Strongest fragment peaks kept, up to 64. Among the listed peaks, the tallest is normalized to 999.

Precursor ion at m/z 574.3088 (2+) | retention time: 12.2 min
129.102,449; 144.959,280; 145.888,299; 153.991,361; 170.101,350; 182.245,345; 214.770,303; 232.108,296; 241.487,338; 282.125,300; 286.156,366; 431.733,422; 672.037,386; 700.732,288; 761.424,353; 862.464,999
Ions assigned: 761.424 = y(6) | 862.464 = y(7) | 431.733 = y(7)++ | 286.156 = b(2)
Matches:
#1 VWTKDELTR 0.90
Molecular formula: C51H82N14O16
Monoisotopic mass: 1146.6033 Da
Matched intensity: 35%
Cleavages seen: 2 of 8
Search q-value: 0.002
Protein: cysteine-S-conjugate beta-lyase (CPZ25_018570, A0A4P9CER8)
Taxon: Eubacterium maltosivorans

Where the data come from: The sample comes from Eubacterium maltosivorans. Sample details: material: cells; medium: basal medium with 2.5 g/L peptone and 2.5 g/L yeast extract; time: late exponential phase. Protease used: trypsin. The spectra come from Orbitrap Exploris 480, and fragmentation was by HCD.